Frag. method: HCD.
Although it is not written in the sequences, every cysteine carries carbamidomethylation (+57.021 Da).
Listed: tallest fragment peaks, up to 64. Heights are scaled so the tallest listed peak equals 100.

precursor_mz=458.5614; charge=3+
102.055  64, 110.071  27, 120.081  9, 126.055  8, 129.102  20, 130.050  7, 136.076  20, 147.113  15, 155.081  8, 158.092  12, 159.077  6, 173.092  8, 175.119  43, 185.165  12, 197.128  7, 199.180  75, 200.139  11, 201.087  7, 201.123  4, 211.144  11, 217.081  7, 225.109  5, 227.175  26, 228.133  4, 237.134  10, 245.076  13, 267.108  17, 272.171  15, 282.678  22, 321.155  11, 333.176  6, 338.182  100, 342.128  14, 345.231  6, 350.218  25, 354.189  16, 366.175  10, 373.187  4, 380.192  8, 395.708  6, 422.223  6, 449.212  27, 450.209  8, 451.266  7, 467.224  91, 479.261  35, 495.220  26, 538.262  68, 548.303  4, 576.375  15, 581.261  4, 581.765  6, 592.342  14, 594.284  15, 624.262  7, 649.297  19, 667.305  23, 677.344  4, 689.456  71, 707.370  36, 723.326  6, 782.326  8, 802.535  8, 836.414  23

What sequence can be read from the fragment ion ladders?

With a charge of 3+, the precursor at m/z 458.5614 amounts to 1372.662 Da as a neutral molecule.

From the C-terminus, the y series, with water plus one proton (19.018) as its origin:
y1 175.119: +156.101 = R
y2 338.182: +163.063 = Y
y3 467.224: +129.042 = E
y4 538.262: +71.038 = A
y5 667.305: +129.043 = E
y6 782.326: +115.021 = D
From: last y ion; to: whole peptide (MH+); difference: 591.34 = unidentified residues

b ions read from the N-terminal end; the starting point is a proton (1.007):
b? 350.218: +349.211 = unidentified residues
b? 479.261: +129.043 = E
b? 592.342: +113.081 = L/I
b? 707.370: +115.028 = D
b? 836.414: +129.044 = E

What the steps support is <349.211>ELDEAEYR; they leave the rest open. Mass does not tell L from I, so L stands for either.

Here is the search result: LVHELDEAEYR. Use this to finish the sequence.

Gap 349.211 -> LVH (349.211)
Total: 1372.662 Da calculated, 1372.662 Da from the precursor.

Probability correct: 0.99
Assignments:
102.055,imm. E
110.071,imm. H
136.076,imm. Y
158.092,y1-NH3
173.092,internal EA-CO
175.119,y1
185.165,a2
201.087,internal EA
217.081,internal DE-CO
225.109,y3-H2O²⁺
237.134,internal VH
245.076,internal DE
267.108,internal HE
321.155,y2-NH3
338.182,y2
350.218,b3
354.189,b6²⁺
366.175,internal VHE
380.192,internal HEL
449.212,y3-H2O
451.266,a4
467.224,y3
479.261,b4
495.220,internal HELD
538.262,y4
581.261,y9²⁺
592.342,b5
649.297,y5-H2O
667.305,y5
707.370,b6
782.326,y6
836.414,b7